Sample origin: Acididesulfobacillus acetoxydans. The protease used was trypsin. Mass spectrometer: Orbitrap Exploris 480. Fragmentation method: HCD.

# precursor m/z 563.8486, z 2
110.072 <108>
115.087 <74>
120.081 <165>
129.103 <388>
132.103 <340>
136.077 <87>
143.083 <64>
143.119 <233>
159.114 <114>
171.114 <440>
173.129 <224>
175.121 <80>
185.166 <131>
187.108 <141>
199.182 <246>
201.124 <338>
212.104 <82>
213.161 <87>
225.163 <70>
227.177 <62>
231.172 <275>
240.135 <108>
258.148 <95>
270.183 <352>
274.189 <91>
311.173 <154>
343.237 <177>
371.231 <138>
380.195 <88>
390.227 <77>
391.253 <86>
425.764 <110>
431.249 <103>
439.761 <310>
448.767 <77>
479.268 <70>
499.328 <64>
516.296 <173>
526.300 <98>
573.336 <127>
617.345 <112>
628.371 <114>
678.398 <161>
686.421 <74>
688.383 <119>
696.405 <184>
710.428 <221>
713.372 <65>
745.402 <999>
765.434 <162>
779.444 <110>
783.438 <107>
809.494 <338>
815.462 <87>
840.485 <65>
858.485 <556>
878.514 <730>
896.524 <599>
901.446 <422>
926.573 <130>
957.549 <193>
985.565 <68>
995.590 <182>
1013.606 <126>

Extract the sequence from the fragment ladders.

The precursor at m/z 563.8486 with charge 2+ has a neutral mass of 1125.683 Da.

y ions in order from the C-terminus, measured from water plus a proton (19.018):
y1 132.103: +113.085 = L/I
y2 231.172: +99.069 = V
y? 628.371: +397.199 = residues left unassigned
y? 926.573: +298.202 = residues left unassigned
y? 1013.606: +87.033 = S
Difference between MH+ and the last y ion: 113.08 = L/I

From a start of one proton (1.007), the b ions read from the N-terminal end:
b2 201.124: +200.117 = tentatively L/I + S, or T + V, order unknown
b3 258.148: +57.024 = G
b4 371.231: +113.083 = L/I
b5 499.328: +128.097 = K
b7 710.428: +211.100 = tentatively N + P, order unknown
b8 809.494: +99.066 = V
b9 896.524: +87.030 = S
b10 995.590: +99.066 = V
From: last b ion; to: whole peptide (MH+ - H2O); difference: 113.09 = L/I

What the steps support is LSGLK[211.100 Da]VSVL; they leave the rest open. L = Leu or Ile.

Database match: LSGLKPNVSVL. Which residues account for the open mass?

The gap of 211.100 is PN, calculated 211.096.
The peptide's calculated mass is 1125.676 Da.

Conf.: high
Identified fragments: 132.103 (y1) | 231.172 (y2) | 628.371 (y6) | 926.573 (y9) | 1013.606 (y10) | 201.124 (b2) | 258.148 (b3) | 371.231 (b4) | 499.328 (b5) | 710.428 (b7) | 809.494 (b8) | 896.524 (b9) | 448.767 (b9++) | 995.590 (b10) | 213.161 (y2-H2O) | 240.135 (b3-H2O) | 878.514 (b9-H2O) | 439.761 (b9-H2O++) | 173.129 (a2) | 343.237 (a4) | 311.173 (internal-PNV)